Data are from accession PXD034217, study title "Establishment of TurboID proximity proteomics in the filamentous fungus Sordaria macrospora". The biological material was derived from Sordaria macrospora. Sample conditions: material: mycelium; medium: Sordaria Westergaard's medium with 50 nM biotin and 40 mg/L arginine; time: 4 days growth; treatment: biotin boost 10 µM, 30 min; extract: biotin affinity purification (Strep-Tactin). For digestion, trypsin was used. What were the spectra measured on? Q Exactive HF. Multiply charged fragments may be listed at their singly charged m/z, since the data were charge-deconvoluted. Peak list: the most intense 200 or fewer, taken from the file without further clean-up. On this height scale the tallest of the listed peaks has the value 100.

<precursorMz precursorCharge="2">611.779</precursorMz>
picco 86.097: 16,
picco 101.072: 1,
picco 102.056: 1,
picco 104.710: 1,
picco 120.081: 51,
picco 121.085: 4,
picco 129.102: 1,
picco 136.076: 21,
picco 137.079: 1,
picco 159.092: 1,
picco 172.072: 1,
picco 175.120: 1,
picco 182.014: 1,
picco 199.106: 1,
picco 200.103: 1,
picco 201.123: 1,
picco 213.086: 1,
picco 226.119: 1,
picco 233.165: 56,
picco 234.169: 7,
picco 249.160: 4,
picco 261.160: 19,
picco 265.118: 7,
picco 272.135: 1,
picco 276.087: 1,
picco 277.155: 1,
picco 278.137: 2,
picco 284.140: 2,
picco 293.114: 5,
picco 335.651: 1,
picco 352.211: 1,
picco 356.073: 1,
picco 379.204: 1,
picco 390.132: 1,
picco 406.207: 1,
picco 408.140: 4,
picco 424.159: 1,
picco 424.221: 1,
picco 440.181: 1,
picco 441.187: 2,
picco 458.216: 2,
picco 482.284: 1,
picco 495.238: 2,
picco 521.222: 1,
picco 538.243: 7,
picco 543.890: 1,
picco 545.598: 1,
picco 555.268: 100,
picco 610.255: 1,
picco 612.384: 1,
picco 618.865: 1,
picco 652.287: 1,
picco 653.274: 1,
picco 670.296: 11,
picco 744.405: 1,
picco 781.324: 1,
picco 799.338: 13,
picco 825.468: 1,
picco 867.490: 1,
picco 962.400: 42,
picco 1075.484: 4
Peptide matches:
  FLYEDPWD(-18.01)R, probable, 90%
Calculated mass: 1221.5455 Da | Intensity explained: 96% | Bond coverage: 8 of 8 | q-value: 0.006 | Protein match: Pyruvate carboxylase (SMACR_05967, A0A8S8ZUM7) | Position in protein: 591-599 | Taxon: Sordaria macrospora | Measured neutral mass: 1221.543 Da | Order not shown by the fragments: none
Interpreted peaks: {"86.097": "L/I immonium", "102.056": "E immonium", "120.081": "F immonium", "121.085": "F immonium isotope", "136.076": "Y immonium", "137.079": "Y immonium isotope", "159.092": "W immonium", "175.120": "y1", "213.086": "internal-DP", "233.165": "a2", "234.169": "a2 isotope", "249.160": "internal-LY-CO", "261.160": "b2", "265.118": "internal-YE-CO", "272.135": "y2", "277.155": "internal-LY", "278.137": "y4++", "284.140": "internal-PW", "293.114": "internal-YE", "335.651": "y5++", "390.132": "internal-YED-H2O", "408.140": "internal-YED", "424.221": "b3", "441.187": "y3-NH3", "458.216": "y3", "521.222": "internal-LYED", "538.243": "y8++", "555.268": "y4", "652.287": "y5-H2O", "653.274": "y5-NH3", "670.296": "y5", "781.324": "y6-H2O", "799.338": "y6", "962.400": "y7", "1075.484": "y8"}